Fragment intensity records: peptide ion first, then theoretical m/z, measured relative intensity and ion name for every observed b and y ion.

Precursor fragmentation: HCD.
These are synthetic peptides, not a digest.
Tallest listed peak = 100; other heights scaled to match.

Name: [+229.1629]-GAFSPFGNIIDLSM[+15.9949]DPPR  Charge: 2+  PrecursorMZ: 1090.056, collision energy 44
[175.119] 53 (y1)
[272.172] 12 (y2)
[287.192] 17 (b1)
[358.229] 28 (b2)
[369.224] 100 (y3)
[484.251] 2 (y4)
[505.297] 23 (b3)
[592.329] 22 (b4)
[836.450] 4 (b6)
[893.472] 4 (b7)
[1007.515] 13 (b8)
[1120.599] 3 (b9)
[1233.683] 1 (b10)
[1348.710] 3 (b11)

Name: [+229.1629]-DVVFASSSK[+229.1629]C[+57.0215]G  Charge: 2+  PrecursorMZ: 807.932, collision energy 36
[236.070] 2 (y2)
[345.197] 100 (b1)
[444.266] 81 (b2)
[543.334] 61 (b3)
[593.328] 15 (y3)
[680.360] 14 (y4)
[690.402] 43 (b4)
[761.440] 22 (b5)
[767.392] 16 (y5)
[848.472] 9 (b6)
[854.424] 27 (y6)
[925.461] 21 (y7)
[935.504] 4 (b7)
[1022.536] 2 (b8)
[1072.529] 27 (y8)
[1171.598] 15 (y9)
[1270.666] 8 (y10)

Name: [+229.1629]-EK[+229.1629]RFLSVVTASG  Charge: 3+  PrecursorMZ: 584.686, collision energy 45
[163.071] 100 (y2)
[234.108] 5 (y3)
[358.739] 4 (b2++)
[359.213] 11 (b1)
[436.790] 12 (b3++)
[510.324] 7 (b4++)
[566.866] 17 (b5++)
[610.382] 91 (b6++)
[659.916] 65 (b7++)
[709.450] 22 (b8++)
[716.471] 5 (b2)
[759.974] 8 (b9++)
[1219.756] 4 (b6)
[1318.825] 6 (b7)

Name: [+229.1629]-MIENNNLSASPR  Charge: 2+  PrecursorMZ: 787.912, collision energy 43
[175.119] 43 (y1)
[272.172] 35 (y2)
[359.204] 12 (y3)
[361.211] 100 (b1)
[430.241] 14 (y4)
[474.295] 53 (b2)
[517.273] 8 (y5)
[603.337] 40 (b3)
[630.357] 8 (y6)
[717.380] 30 (b4)
[744.400] 12 (y7)
[831.423] 30 (b5)
[858.443] 7 (y8)
[945.466] 22 (b6)
[972.486] 13 (y9)
[1101.528] 7 (y10)

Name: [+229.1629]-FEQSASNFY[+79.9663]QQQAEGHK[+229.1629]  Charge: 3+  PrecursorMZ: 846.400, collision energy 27
[257.171] 26 (y2++)
[285.682] 39 (y3++)
[350.203] 39 (y4++)
[376.276] 86 (y1)
[377.239] 12 (b1)
[385.722] 51 (y5++)
[449.751] 36 (y6++)
[506.281] 23 (b2)
[513.335] 46 (y2)
[513.780] 26 (y7++)
[570.356] 98 (y3)
[577.809] 34 (y8++)
[634.340] 21 (b3)
[721.372] 15 (b4)
[770.436] 100 (y5)
[772.858] 17 (y10++)
[792.409] 54 (b5)
[829.880] 8 (y11++)
[873.396] 27 (y12++)
[879.441] 24 (b6)
[898.494] 40 (y6)
[908.914] 11 (y13++)
[952.430] 11 (y14++)
[993.484] 43 (b7)
[1026.553] 19 (y7)
[1081.463] 23 (b16++)
[1140.552] 36 (b8)
[1154.612] 11 (y8)
[1383.582] 36 (b9)
[1511.641] 20 (b10)